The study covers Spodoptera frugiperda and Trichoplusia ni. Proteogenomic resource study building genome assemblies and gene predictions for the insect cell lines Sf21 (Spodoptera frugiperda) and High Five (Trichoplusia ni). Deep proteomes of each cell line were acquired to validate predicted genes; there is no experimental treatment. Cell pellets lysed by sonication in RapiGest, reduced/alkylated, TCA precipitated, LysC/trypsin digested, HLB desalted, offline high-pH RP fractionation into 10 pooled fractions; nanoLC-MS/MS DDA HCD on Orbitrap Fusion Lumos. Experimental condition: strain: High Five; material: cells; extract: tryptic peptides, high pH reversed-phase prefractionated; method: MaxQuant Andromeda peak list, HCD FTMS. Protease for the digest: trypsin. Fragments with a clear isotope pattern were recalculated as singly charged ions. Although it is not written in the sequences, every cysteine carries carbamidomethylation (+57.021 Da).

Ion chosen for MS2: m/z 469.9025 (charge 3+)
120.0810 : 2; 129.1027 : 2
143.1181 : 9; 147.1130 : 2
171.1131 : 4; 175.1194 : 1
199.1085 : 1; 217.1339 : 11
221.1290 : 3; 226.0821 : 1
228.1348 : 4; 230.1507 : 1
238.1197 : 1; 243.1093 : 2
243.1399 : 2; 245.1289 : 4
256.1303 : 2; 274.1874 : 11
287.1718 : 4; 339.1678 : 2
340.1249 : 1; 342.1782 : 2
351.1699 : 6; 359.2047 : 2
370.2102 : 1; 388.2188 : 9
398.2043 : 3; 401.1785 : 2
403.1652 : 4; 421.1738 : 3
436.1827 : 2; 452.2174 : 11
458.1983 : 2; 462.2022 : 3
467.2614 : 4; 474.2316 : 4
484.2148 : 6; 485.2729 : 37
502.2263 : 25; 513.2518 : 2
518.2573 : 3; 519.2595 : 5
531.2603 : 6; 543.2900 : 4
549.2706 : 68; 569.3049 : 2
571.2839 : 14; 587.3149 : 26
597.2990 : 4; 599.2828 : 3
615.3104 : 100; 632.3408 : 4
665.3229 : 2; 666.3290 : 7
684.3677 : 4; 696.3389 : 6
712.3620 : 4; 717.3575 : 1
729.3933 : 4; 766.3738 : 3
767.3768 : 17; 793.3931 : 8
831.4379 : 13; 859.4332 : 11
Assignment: DRETLPFPTGM[+15.9949]K
Conf.: secure, 99%
Molecular formula: C61H98N16O20S
Mass error: -0.5 ppm
Matched intensity: 77%
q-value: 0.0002
Protein: Uncharacterized protein LOC113494674 (LOC113494674, A0A7E5VKN5)
Residues: 244-255
Protein's organism: Trichoplusia ni
Precursor neutral mass: 1406.686 Da
Residues the ladder does not order: D1-E3, G10-M11
Interpreted peaks: 120.08 (imm. F), 129.10 (y1-H2O), 147.11 (y1), 171.11 (int PT-CO), 199.11 (int PT), 217.13 (int PF-CO), 230.15 (y2-CH4SO), 238.12 (int PTG-H2O), 245.13 (int PF), 256.13 (int PTG), 287.17 (y3-CH4SO), 351.17 (y3), 388.22 (y4-CH4SO), 401.18 (b3), 403.17 (int PTGM[+15.9949]), 452.22 (y4), 474.23 (a4), 484.21 (b4-H2O), 485.27 (y5-CH4SO), 502.23 (b4), 531.26 (y5-H2O), 549.27 (y5), 587.31 (a5), 597.30 (b5-H2O), 615.31 (b5), 632.34 (y6-CH4SO), 684.37 (a6), 696.34 (y6), 712.36 (b6), 729.39 (y7-CH4SO), 793.39 (y7), 831.44 (a7), 859.43 (b7)